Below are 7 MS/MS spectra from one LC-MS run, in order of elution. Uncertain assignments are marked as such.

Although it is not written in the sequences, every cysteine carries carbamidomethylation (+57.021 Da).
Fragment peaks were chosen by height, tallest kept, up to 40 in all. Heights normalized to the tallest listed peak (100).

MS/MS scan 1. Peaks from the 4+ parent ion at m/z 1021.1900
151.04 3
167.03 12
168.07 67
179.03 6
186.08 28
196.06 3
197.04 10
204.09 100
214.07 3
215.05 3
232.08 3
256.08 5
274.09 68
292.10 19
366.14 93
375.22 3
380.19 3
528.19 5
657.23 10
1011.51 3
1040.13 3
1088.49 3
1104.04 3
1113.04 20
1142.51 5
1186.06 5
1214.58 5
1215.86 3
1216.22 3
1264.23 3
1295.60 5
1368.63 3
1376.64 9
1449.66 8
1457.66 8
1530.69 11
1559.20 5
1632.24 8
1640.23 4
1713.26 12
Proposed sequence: not identified
Observed mass: 4080.731 Da

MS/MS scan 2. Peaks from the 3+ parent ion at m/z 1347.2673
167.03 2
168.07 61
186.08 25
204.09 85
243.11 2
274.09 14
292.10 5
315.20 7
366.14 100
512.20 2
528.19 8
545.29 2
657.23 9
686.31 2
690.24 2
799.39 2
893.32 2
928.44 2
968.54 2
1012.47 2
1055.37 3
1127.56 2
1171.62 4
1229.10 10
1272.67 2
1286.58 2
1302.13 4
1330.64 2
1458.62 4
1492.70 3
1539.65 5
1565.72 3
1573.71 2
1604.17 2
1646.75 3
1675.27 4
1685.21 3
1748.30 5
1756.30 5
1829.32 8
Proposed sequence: ADGTVNQIEGEATPVNLTEPAK carrying about 1785 Da of N-glycan of unsettled composition, taking the precursor as the M+1 isotope peak, strong
Observed mass: 4038.780 Da
What each peak is:
m/z 168.07: HexNAc-2H2O oxonium
m/z 186.08: HexNAc-H2O oxonium
m/z 204.09: HexNAc oxonium
m/z 243.11: int. NQ
m/z 315.20: y3
m/z 366.14: HexHexNAc oxonium
m/z 528.19: Hex2HexNAc oxonium
m/z 545.29: y5
m/z 686.31: b7
m/z 799.39: b8
m/z 928.44: b9
m/z 968.54: y9
m/z 1127.56: Y0++
m/z 1229.10: Y1++
m/z 1286.58: b13
m/z 1330.64: Y2++
m/z 1492.70: Y4++
m/z 1573.71: Y5++

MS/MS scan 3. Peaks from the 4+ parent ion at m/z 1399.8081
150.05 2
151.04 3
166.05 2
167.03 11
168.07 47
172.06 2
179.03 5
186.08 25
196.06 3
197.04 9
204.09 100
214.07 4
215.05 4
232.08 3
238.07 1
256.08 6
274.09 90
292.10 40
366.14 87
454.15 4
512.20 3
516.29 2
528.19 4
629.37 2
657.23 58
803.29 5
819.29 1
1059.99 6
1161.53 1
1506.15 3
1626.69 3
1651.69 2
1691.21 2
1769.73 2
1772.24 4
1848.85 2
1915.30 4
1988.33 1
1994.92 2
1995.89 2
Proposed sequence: unidentified
Observed mass: 5595.203 Da

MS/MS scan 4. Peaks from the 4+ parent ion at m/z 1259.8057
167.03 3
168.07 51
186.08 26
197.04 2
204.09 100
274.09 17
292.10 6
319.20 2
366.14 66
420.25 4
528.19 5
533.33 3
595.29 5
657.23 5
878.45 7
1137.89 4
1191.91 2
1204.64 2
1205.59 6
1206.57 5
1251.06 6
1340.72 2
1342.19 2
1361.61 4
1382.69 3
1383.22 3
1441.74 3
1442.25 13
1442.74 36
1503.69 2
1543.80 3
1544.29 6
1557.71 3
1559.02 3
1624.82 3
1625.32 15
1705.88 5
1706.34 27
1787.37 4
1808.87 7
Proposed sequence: unidentified
Observed mass: 5035.194 Da

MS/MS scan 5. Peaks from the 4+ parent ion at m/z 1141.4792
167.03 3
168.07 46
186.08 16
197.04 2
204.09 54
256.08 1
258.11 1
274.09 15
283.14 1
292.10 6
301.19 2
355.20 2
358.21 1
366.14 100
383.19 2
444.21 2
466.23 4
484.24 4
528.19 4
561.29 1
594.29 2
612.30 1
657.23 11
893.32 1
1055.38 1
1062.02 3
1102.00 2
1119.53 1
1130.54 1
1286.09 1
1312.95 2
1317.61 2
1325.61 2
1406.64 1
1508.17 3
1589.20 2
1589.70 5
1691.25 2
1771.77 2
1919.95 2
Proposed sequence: unknown
Observed mass: 4561.888 Da

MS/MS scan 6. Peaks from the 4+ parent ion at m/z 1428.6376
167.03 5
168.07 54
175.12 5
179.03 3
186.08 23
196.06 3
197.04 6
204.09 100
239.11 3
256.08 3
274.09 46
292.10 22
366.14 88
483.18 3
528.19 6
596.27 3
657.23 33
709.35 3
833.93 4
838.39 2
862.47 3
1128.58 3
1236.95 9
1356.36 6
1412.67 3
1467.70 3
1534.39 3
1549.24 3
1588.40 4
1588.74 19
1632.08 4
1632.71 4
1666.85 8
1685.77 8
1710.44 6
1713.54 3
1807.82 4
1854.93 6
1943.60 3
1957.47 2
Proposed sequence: unknown
Observed mass: 5710.521 Da

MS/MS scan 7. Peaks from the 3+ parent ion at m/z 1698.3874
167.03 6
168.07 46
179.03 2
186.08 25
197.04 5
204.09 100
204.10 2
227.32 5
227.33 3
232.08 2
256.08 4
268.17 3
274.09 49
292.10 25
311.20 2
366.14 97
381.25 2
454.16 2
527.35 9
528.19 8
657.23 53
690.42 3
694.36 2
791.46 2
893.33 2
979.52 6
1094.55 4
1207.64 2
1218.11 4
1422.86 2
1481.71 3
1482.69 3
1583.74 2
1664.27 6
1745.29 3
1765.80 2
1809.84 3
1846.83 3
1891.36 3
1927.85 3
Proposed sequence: AFITN(+2861.00)FSMIIDGMTYPGIIK, strong
Cleavages seen: 7 of 19
Observed mass: 5092.140 Da
What each peak is:
m/z 168.07: HexNAc-2H2O oxonium
m/z 186.08: HexNAc-H2O oxonium
m/z 204.09: HexNAc oxonium
m/z 268.17: int. PGI
m/z 274.09: NeuAc-H2O oxonium
m/z 292.10: NeuAc oxonium
m/z 366.14: HexHexNAc oxonium
m/z 381.25: int. PGII
m/z 527.35: y5
m/z 528.19: Hex2HexNAc oxonium
m/z 657.23: HexHexNAcNeuAc oxonium
m/z 690.42: y6
m/z 694.36: b6
m/z 791.46: y7
m/z 979.52: y9
m/z 1094.55: y10
m/z 1207.64: y11
m/z 1218.11: Y1++
m/z 1481.71: Y4++

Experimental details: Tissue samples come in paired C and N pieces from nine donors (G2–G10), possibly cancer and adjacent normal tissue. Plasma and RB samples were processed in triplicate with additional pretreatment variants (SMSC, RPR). Sample conditions: material: plasma. Proteolysis: trypsin. Frag. method: HCD.